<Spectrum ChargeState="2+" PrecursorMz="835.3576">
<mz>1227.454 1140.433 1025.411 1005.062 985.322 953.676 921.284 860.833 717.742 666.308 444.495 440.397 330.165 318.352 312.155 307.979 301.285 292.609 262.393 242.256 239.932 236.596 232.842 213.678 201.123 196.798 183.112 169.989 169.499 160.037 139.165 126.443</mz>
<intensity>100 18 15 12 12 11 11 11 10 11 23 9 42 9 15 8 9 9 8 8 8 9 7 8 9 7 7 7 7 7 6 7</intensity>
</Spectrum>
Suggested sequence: LSELSDDEDFDEQK, 90%
PTMs: none
Calculated mass: 1668.7003 Da
Error: +0.2 ppm
Bond coverage: 6 of 13
Stretches of unproven order: L1-S2, D7-D9, F10-K14
What each peak is: 183.112 = b2-18; 201.123 = b2; 312.155 = b3-18; 330.165 = b3; 666.308 = y5; 1025.411 = y8; 1140.433 = y9; 1227.454 = y10

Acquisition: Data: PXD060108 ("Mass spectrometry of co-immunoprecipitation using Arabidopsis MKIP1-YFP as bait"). Organism: Arabidopsis thaliana. Sample details: strain: Col-0; extract: anti-YFP co-immunoprecipitate. The digest was prepared with trypsin. The experiment used Q Exactive as its mass spectrometer. Note that fragments of known charge are reported as if singly charged.